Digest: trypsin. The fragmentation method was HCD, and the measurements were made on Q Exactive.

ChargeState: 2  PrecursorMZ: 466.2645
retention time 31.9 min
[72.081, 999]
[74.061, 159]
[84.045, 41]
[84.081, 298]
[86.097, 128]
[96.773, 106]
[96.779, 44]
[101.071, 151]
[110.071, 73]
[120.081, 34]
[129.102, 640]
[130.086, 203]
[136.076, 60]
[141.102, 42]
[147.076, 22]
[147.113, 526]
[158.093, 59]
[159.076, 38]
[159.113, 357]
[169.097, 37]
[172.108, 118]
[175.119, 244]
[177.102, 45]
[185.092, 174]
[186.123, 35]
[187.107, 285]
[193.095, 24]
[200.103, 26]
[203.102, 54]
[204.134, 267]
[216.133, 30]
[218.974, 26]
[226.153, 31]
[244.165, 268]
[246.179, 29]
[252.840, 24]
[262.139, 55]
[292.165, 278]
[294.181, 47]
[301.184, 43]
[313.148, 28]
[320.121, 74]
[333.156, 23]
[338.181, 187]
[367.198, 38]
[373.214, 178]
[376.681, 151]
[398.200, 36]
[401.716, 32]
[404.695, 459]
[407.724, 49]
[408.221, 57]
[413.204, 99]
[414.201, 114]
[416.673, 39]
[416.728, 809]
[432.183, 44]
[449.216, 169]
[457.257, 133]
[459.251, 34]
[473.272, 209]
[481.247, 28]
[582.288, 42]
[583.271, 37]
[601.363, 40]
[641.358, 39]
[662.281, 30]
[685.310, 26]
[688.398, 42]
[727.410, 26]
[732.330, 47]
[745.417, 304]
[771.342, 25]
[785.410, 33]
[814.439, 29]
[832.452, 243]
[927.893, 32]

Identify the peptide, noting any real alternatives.
1. VSGSKPTQK (secure, 99%)

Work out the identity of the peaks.
147.113 (y1) | 473.272 (y4) | 601.363 (y5) | 301.184 (y5 2+) | 688.398 (y6) | 745.417 (y7) | 373.214 (y7 2+) | 832.452 (y8) | 416.728 (y8 2+) | 187.107 (b2) | 459.251 (b5) | 785.410 (b8) | 129.102 (y1-H2O) | 130.086 (y1-NH3) | 727.410 (y7-H2O) | 814.439 (y8-H2O) | 407.724 (y8-H2O 2+) | 408.221 (y8-NH3 2+) | 169.097 (b2-H2O) | 313.148 (b4-H2O) | 159.113 (a2) | 216.133 (a3) | 457.257 (precursor-H2O 2+) | 226.153 (internal KP) | 72.081 (V immonium) | 74.061 (T immonium) | 84.045 (Q-NH3 immonium) | 84.081 (K-NH3 immonium) | 101.071 (Q immonium)

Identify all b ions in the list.
b2, b5 and b8.

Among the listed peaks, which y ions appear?
y1, y4, y5, y6, y7 and y8.

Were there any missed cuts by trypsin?
There are none.

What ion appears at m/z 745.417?
m/z 745.417 corresponds to y7, i.e. the last 7 residues (GSKPTQK), charge 1+.